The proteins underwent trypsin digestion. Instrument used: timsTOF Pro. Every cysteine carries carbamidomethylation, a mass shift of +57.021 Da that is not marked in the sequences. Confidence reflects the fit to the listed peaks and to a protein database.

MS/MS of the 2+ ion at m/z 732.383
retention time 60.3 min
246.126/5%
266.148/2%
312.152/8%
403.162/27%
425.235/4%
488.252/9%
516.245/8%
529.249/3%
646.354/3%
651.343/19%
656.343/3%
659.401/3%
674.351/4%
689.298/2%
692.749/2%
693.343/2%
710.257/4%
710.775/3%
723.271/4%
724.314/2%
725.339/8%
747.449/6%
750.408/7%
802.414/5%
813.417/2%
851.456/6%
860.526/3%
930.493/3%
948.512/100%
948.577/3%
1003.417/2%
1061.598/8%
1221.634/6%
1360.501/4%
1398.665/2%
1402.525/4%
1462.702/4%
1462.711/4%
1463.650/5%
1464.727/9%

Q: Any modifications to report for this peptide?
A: No, nothing to report.

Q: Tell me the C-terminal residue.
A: Lysine [K].

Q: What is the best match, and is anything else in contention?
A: LECLPTVGTFAQK
How sure: 0.99

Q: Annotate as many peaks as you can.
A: 948.512 -> y9 | 403.162 -> b3 | 651.343 -> y6 | 488.252 -> a4 | 1061.598 -> y10 | 516.245 -> b4 | 750.408 -> y7 | 851.456 -> y8 | 1221.634 -> y11 | 930.493 -> y9-H2O | 813.417 -> b7

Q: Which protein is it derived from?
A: Uncharacterized LOC109062232 (LOC109062232, A0A8C2DTM3, Cyprinus carpio), residues 26 to 38; it is shared, with other genes numbering 1.

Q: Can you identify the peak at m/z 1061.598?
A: Peak at m/z 1061.598, assigned y10: the last 10 residues (LPTVGTFAQK), charge 1+.